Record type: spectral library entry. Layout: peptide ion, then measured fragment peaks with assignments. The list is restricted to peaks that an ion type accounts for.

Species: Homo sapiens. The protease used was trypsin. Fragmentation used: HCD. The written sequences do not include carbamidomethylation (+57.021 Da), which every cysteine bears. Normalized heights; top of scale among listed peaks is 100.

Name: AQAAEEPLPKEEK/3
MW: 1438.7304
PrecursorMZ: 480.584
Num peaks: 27
102.056 25 imm(E)
115.087 31 int AA-CO
129.102 41 y1-H2O
143.081 54 int AA
147.113 19 y1
183.076 93 b2-NH3
183.150 14 int PL-CO
200.103 98 b2
201.087 45 int AE
211.144 14 int PL
226.155 20 int PK
259.091 35 int EE
271.140 16 b3
272.123 35 int AAE
276.157 17 y2
330.129 15 int AEE
401.167 18 int AAEE
420.747 32 y7^2+
476.257 28 y8-H2O^2+
540.783 15 y9-H2O^2+
541.285 16 y9-H2O^2+ iso1
585.307 22 y10^2+
620.826 44 y11^2+
630.345 100 y5
676.342 16 y12-NH3^2+
840.482 99 y7
969.516 18 y8
Est. probability: 0.99

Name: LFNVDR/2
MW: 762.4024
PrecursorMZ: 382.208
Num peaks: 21
112.087 1 imm(R-NH3)
120.081 64 imm(F)
157.108 1 y1-H2O
158.092 4 y1-NH3
175.119 45 y1
186.124 7 int NV-CO
214.119 3 int NV
233.165 56 a2
261.160 7 b2
262.119 6 int FN
272.135 1 y2-H2O
273.119 10 y2-NH3
290.145 7 y2
329.146 1 int NVD
372.187 2 y3-NH3
389.214 13 y3
485.246 1 y4-H2O
486.231 23 y4-NH3
503.257 100 y4
633.300 4 y5-NH3
650.325 38 y5
Est. probability: 0.99

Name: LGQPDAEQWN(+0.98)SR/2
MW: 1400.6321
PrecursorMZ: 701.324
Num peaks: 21
143.118 4 a2
171.113 12 b2
175.119 12 y1
185.092 4 int PD-CO
186.087 5 int GQ
213.087 9 int PD
258.108 8 int EQ
262.151 100 y2
271.176 5 a3
284.124 6 int PDA
299.171 14 b3
377.177 19 y3
413.166 6 int PDAE
552.240 19 y9^2+
563.256 13 y4
607.264 8 y10-H2O^2+
691.314 13 y5
820.359 9 y6
891.394 23 y7
1006.421 13 y8
1103.474 76 y9
Est. probability: 0.99